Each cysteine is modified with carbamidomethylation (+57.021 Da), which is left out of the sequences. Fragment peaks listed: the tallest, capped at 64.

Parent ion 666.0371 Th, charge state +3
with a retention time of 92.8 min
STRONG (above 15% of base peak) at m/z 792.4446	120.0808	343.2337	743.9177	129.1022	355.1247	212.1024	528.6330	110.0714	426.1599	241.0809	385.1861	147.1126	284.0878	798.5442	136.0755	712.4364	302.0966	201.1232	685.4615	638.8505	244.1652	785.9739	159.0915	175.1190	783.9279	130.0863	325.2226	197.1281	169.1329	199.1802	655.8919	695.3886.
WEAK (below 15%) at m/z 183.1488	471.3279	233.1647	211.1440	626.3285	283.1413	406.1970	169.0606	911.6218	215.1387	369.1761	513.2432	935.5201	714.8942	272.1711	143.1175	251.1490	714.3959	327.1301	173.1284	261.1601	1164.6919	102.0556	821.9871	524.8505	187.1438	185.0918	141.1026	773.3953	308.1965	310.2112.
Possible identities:
  [+27.9949]-DPNAFLFDHLLTLKPVK 85%
Theoretical neutral mass: 1995.0829 Da | Share of listed intensity explained: 44% | Bond coverage: 12 of 16 | Species: Homo sapiens | Order not shown by the fragments: D1-P2, F7-D8, T12-L13, P15-V16
Peaks accounted for:
- 120.0808: imm. F
- 343.2337: y3
- 129.1022: y1-H2O
- 355.1247: b3
- 110.0714: imm. H
- 426.1599: b4
- 241.0809: b2
- 147.1126: y1
- 798.5442: y7
- 712.4364: y12++
- 685.4615: y6
- 785.9739: y13++
- 130.0863: y1-NH3
- 325.2226: y3-H2O
- 655.8919: y11++
- 471.3279: y4
- 283.1413: internal PNA
- 911.6218: y8
- 513.2432: internal LFDH
- 327.1301: a3
- 524.8505: y9++

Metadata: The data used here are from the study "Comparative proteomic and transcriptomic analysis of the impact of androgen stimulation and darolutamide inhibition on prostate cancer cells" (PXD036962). Species sampled: Homo sapiens. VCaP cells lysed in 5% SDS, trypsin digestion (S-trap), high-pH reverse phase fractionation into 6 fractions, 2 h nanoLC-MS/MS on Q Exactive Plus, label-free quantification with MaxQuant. Sample conditions: strain: VCaP; material: prostate cancer cell line. Digestion: trypsin. Recorded with HCD fragmentation (instrument: Q Exactive Plus).